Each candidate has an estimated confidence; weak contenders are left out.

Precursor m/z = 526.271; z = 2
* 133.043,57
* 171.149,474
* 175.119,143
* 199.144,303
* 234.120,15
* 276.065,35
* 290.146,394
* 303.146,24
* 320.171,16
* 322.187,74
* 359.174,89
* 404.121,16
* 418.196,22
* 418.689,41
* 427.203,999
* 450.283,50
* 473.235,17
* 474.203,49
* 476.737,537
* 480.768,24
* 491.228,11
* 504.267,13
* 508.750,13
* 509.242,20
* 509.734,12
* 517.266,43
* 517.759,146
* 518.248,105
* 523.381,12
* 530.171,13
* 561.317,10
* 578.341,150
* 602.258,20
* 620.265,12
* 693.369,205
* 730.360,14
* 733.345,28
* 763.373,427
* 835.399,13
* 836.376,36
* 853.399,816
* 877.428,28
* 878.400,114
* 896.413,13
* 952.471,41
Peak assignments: 175.119 -> y1 +R, 322.187 -> y2 +F, 450.283 -> y3 +K, 578.341 -> y4 +Q, 693.369 -> y5 +D, 853.399 -> y6 +C[Carbamidomethyl], 427.203 -> y6 2+, 952.471 -> y7 +V, 476.737 -> y7 2+, 199.144 -> b2 +VV, 359.174 -> b3 +C[Carbamidomethyl], 474.203 -> b4 +D, 602.258 -> b5 +Q, 730.360 -> b6 +K, 877.428 -> b7 +F, 561.317 -> y4-NH3, 836.376 -> y6-NH3, 418.196 -> y6-H2O 2+, 418.689 -> y6-NH3 2+, 171.149 -> a2, 517.266 -> prec-H2O 2+, 517.759 -> prec-NH3 2+, 276.065 -> internal C[Carbamidomethyl]D, 404.121 -> internal C[Carbamidomethyl]DQ, 133.043 -> imm C(cam)
Proposed sequence: VVC[Carbamidomethyl]DQKFR
Confidence in the match: 0.99
Calculated mass: 1050.5280 Da; Cleavages seen: 7 of 7; Stretches of unproven order: none

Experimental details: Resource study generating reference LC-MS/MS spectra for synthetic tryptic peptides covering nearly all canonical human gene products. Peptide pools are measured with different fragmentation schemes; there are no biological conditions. Sample conditions: run type: standard. MS/MS fragmentation: HCD. These are synthetic peptides, not a digest.